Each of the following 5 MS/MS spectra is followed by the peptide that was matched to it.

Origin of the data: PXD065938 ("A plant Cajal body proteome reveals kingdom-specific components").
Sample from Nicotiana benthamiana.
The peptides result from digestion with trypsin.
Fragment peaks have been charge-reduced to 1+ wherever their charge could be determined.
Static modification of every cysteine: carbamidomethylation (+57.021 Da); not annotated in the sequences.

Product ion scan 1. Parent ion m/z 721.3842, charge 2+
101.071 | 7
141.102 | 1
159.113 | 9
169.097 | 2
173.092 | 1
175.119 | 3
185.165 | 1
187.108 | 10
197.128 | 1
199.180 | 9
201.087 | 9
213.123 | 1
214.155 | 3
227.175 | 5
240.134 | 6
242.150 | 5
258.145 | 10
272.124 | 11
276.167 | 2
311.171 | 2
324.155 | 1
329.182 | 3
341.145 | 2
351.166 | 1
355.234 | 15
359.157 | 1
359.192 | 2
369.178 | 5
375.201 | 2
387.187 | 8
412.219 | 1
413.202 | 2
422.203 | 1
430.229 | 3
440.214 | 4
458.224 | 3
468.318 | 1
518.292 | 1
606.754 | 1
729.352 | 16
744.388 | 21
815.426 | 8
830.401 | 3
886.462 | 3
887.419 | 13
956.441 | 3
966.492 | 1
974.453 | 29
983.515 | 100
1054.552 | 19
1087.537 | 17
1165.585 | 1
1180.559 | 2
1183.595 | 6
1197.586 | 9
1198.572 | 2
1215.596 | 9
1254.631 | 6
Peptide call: IIQISGTPEQAER (0.99)
Identified fragments:
101.071 | 7 = imm(Q)
141.102 | 1 = unassigned
159.113 | 9 = unassigned
169.097 | 2 = unassigned
173.092 | 1 = unassigned
175.119 | 3 = y1
185.165 | 1 = unassigned
187.108 | 10 = unassigned
197.128 | 1 = unassigned
199.180 | 9 = a2
201.087 | 9 = unassigned
213.123 | 1 = unassigned
214.155 | 3 = unassigned
227.175 | 5 = b2
240.134 | 6 = internal ISG-H2O
242.150 | 5 = unassigned
258.145 | 10 = internal ISG
272.124 | 11 = unassigned
276.167 | 2 = unassigned
311.171 | 2 = internal QIS-H2O
324.155 | 1 = unassigned
329.182 | 3 = internal QIS
341.145 | 2 = unassigned
351.166 | 1 = unassigned
355.234 | 15 = b3
359.157 | 1 = unassigned
359.192 | 2 = internal ISGT
369.178 | 5 = unassigned
375.201 | 2 = y3
387.187 | 8 = unassigned
412.219 | 1 = unassigned
413.202 | 2 = unassigned
422.203 | 1 = unassigned
430.229 | 3 = unassigned
440.214 | 4 = unassigned
458.224 | 3 = unassigned
468.318 | 1 = b4
518.292 | 1 = unassigned
606.754 | 1 = unassigned
729.352 | 16 = y6
744.388 | 21 = unassigned
815.426 | 8 = unassigned
830.401 | 3 = y7
886.462 | 3 = unassigned
887.419 | 13 = y8
956.441 | 3 = y9-H2O
966.492 | 1 = unassigned
974.453 | 29 = y9
983.515 | 100 = unassigned
1054.552 | 19 = unassigned
1087.537 | 17 = y10
1165.585 | 1 = unassigned
1180.559 | 2 = unassigned
1183.595 | 6 = unassigned
1197.586 | 9 = y11-H2O
1198.572 | 2 = y11-NH3
1215.596 | 9 = y11
1254.631 | 6 = unassigned

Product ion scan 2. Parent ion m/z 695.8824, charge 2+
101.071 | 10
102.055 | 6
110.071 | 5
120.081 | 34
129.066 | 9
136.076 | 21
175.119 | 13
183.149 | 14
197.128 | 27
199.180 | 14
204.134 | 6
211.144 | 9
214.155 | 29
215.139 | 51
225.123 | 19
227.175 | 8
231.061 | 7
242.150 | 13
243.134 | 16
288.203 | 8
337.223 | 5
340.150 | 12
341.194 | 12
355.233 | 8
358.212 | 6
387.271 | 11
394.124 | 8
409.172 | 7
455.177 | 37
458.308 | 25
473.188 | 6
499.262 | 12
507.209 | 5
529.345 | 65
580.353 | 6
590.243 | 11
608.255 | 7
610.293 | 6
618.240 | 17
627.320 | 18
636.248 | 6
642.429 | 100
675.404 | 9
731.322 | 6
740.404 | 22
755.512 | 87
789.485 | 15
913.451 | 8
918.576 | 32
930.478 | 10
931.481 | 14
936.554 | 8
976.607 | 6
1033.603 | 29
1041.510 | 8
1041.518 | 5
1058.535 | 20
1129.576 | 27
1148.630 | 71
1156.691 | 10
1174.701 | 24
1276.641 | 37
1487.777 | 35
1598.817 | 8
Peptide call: ELDDYLLAAVIR (0.99)
Identified fragments:
101.071 | 10 = unassigned
102.055 | 6 = a1
110.071 | 5 = unassigned
120.081 | 34 = unassigned
129.066 | 9 = unassigned
136.076 | 21 = imm(Y)
175.119 | 13 = y1
183.149 | 14 = unassigned
197.128 | 27 = unassigned
199.180 | 14 = internal LL-CO
204.134 | 6 = unassigned
211.144 | 9 = unassigned
214.155 | 29 = unassigned
215.139 | 51 = a2
225.123 | 19 = b2-H2O
227.175 | 8 = internal LL
231.061 | 7 = internal DD
242.150 | 13 = internal AAV
243.134 | 16 = b2
288.203 | 8 = y2
337.223 | 5 = unassigned
340.150 | 12 = b3-H2O
341.194 | 12 = unassigned
355.233 | 8 = internal LAAV
358.212 | 6 = unassigned
387.271 | 11 = y3
394.124 | 8 = internal DDY
409.172 | 7 = unassigned
455.177 | 37 = b4-H2O
458.308 | 25 = y4
473.188 | 6 = b4
499.262 | 12 = unassigned
507.209 | 5 = internal LDDY
529.345 | 65 = y5
580.353 | 6 = unassigned
590.243 | 11 = unassigned
608.255 | 7 = a5
610.293 | 6 = unassigned
618.240 | 17 = b5-H2O
627.320 | 18 = unassigned
636.248 | 6 = b5
642.429 | 100 = y6
675.404 | 9 = unassigned
731.322 | 6 = b6-H2O
740.404 | 22 = unassigned
755.512 | 87 = y7
789.485 | 15 = unassigned
913.451 | 8 = unassigned
918.576 | 32 = y8
930.478 | 10 = unassigned
931.481 | 14 = unassigned
936.554 | 8 = unassigned
976.607 | 6 = unassigned
1033.603 | 29 = y9
1041.510 | 8 = unassigned
1041.518 | 5 = unassigned
1058.535 | 20 = unassigned
1129.576 | 27 = unassigned
1148.630 | 71 = y10
1156.691 | 10 = unassigned
1174.701 | 24 = unassigned
1276.641 | 37 = unassigned
1487.777 | 35 = unassigned
1598.817 | 8 = unassigned

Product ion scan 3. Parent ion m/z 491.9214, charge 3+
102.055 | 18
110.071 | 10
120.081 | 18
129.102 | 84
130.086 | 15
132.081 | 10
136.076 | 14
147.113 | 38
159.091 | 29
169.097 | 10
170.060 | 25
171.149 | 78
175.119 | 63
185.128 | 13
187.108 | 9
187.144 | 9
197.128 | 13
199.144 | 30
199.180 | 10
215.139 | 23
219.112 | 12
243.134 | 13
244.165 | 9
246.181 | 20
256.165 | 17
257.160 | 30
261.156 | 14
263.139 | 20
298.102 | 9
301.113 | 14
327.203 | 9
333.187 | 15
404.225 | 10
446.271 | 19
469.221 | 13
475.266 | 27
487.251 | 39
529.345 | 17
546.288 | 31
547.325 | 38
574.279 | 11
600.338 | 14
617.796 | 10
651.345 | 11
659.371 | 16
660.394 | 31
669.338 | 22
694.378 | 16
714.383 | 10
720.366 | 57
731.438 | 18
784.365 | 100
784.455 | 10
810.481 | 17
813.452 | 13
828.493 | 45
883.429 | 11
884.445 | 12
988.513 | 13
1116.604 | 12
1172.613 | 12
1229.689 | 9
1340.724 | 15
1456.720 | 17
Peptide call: EGEASTAPALTLTGR (0.99)
Identified fragments:
102.055 | 18 = a1
110.071 | 10 = unassigned
120.081 | 18 = unassigned
129.102 | 84 = unassigned
130.086 | 15 = unassigned
132.081 | 10 = unassigned
136.076 | 14 = unassigned
147.113 | 38 = unassigned
159.091 | 29 = unassigned
169.097 | 10 = unassigned
170.060 | 25 = unassigned
171.149 | 78 = unassigned
175.119 | 63 = y1
185.128 | 13 = unassigned
187.108 | 9 = unassigned
187.144 | 9 = unassigned
197.128 | 13 = unassigned
199.144 | 30 = unassigned
199.180 | 10 = unassigned
215.139 | 23 = unassigned
219.112 | 12 = unassigned
243.134 | 13 = unassigned
244.165 | 9 = unassigned
246.181 | 20 = unassigned
256.165 | 17 = unassigned
257.160 | 30 = unassigned
261.156 | 14 = unassigned
263.139 | 20 = unassigned
298.102 | 9 = b3-H2O
301.113 | 14 = unassigned
327.203 | 9 = unassigned
333.187 | 15 = y3
404.225 | 10 = unassigned
446.271 | 19 = y4
469.221 | 13 = unassigned
475.266 | 27 = unassigned
487.251 | 39 = unassigned
529.345 | 17 = unassigned
546.288 | 31 = unassigned
547.325 | 38 = y5
574.279 | 11 = unassigned
600.338 | 14 = unassigned
617.796 | 10 = unassigned
651.345 | 11 = unassigned
659.371 | 16 = unassigned
660.394 | 31 = unassigned
669.338 | 22 = unassigned
694.378 | 16 = unassigned
714.383 | 10 = unassigned
720.366 | 57 = unassigned
731.438 | 18 = y7
784.365 | 100 = unassigned
784.455 | 10 = unassigned
810.481 | 17 = y8-H2O
813.452 | 13 = unassigned
828.493 | 45 = y8
883.429 | 11 = unassigned
884.445 | 12 = unassigned
988.513 | 13 = unassigned
1116.604 | 12 = unassigned
1172.613 | 12 = unassigned
1229.689 | 9 = unassigned
1340.724 | 15 = unassigned
1456.720 | 17 = unassigned

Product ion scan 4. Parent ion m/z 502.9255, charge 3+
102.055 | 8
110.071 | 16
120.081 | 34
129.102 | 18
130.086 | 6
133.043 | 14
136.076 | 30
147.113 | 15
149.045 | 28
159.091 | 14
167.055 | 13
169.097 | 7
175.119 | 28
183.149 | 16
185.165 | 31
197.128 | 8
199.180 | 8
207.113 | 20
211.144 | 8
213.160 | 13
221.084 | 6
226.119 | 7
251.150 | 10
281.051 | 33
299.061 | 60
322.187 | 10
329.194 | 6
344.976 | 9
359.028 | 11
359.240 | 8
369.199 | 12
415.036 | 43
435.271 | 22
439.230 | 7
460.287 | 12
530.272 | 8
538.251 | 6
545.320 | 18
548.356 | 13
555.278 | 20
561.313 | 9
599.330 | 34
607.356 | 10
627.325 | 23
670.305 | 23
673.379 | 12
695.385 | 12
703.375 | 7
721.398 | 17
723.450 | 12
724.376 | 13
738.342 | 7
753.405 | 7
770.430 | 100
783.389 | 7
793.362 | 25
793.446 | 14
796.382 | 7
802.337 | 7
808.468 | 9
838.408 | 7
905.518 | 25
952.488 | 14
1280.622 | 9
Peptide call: FERPPPLDWGHR (0.99)
Identified fragments:
102.055 | 8 = imm(E)
110.071 | 16 = imm(H)
120.081 | 34 = imm(F)
129.102 | 18 = unassigned
130.086 | 6 = unassigned
133.043 | 14 = unassigned
136.076 | 30 = unassigned
147.113 | 15 = unassigned
149.045 | 28 = unassigned
159.091 | 14 = imm(W)
167.055 | 13 = unassigned
169.097 | 7 = unassigned
175.119 | 28 = y1
183.149 | 16 = unassigned
185.165 | 31 = unassigned
197.128 | 8 = unassigned
199.180 | 8 = unassigned
207.113 | 20 = unassigned
211.144 | 8 = unassigned
213.160 | 13 = unassigned
221.084 | 6 = unassigned
226.119 | 7 = unassigned
251.150 | 10 = unassigned
281.051 | 33 = unassigned
299.061 | 60 = unassigned
322.187 | 10 = unassigned
329.194 | 6 = unassigned
344.976 | 9 = unassigned
359.028 | 11 = unassigned
359.240 | 8 = unassigned
369.199 | 12 = y3
415.036 | 43 = unassigned
435.271 | 22 = unassigned
439.230 | 7 = unassigned
460.287 | 12 = unassigned
530.272 | 8 = b4
538.251 | 6 = y4-NH3
545.320 | 18 = unassigned
548.356 | 13 = unassigned
555.278 | 20 = y4
561.313 | 9 = unassigned
599.330 | 34 = a5
607.356 | 10 = unassigned
627.325 | 23 = b5
670.305 | 23 = y5
673.379 | 12 = unassigned
695.385 | 12 = unassigned
703.375 | 7 = unassigned
721.398 | 17 = unassigned
723.450 | 12 = unassigned
724.376 | 13 = b6
738.342 | 7 = unassigned
753.405 | 7 = unassigned
770.430 | 100 = unassigned
783.389 | 7 = y6
793.362 | 25 = unassigned
793.446 | 14 = unassigned
796.382 | 7 = unassigned
802.337 | 7 = unassigned
808.468 | 9 = unassigned
838.408 | 7 = unassigned
905.518 | 25 = unassigned
952.488 | 14 = b8
1280.622 | 9 = unassigned

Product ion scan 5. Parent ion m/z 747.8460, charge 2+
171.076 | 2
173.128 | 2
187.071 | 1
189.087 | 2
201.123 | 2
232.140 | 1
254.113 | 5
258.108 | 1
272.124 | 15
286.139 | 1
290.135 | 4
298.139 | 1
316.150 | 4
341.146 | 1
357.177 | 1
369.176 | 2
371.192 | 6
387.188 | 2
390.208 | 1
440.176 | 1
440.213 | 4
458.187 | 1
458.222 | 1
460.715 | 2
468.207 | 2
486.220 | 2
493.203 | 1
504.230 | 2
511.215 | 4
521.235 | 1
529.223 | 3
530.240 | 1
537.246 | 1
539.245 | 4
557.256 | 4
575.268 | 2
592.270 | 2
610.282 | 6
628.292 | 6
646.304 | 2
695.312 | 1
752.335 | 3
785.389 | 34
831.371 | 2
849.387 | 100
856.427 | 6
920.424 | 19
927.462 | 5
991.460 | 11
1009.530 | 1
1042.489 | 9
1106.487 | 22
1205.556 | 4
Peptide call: STTVDAAPGSAM(ox)GTGR (0.99)
Identified fragments:
171.076 | 2 = b2-H2O
173.128 | 2 = internal TV-CO
187.071 | 1 = internal DA
189.087 | 2 = b2
201.123 | 2 = internal TV
232.140 | 1 = y2
254.113 | 5 = unassigned
258.108 | 1 = internal DAA
272.124 | 15 = b3-H2O
286.139 | 1 = internal VDA
290.135 | 4 = b3
298.139 | 1 = internal TVD-H2O
316.150 | 4 = internal TVD
341.146 | 1 = unassigned
357.177 | 1 = internal VDAA
369.176 | 2 = unassigned
371.192 | 6 = b4-H2O
387.188 | 2 = internal TVDA
390.208 | 1 = y4
440.176 | 1 = unassigned
440.213 | 4 = unassigned
458.187 | 1 = unassigned
458.222 | 1 = unassigned
460.715 | 2 = y10²⁺
468.207 | 2 = unassigned
486.220 | 2 = b5-H2O
493.203 | 1 = unassigned
504.230 | 2 = b5
511.215 | 4 = unassigned
521.235 | 1 = unassigned
529.223 | 3 = unassigned
530.240 | 1 = unassigned
537.246 | 1 = y5
539.245 | 4 = unassigned
557.256 | 4 = b6-H2O
575.268 | 2 = b6
592.270 | 2 = unassigned
610.282 | 6 = unassigned
628.292 | 6 = b7-H2O
646.304 | 2 = b7
695.312 | 1 = y7
752.335 | 3 = y8
785.389 | 34 = y9-CH4SO
831.371 | 2 = y9-H2O
849.387 | 100 = y9
856.427 | 6 = y10-CH4SO
920.424 | 19 = y10
927.462 | 5 = y11-CH4SO
991.460 | 11 = y11
1009.530 | 1 = unassigned
1042.489 | 9 = y12-CH4SO
1106.487 | 22 = y12
1205.556 | 4 = y13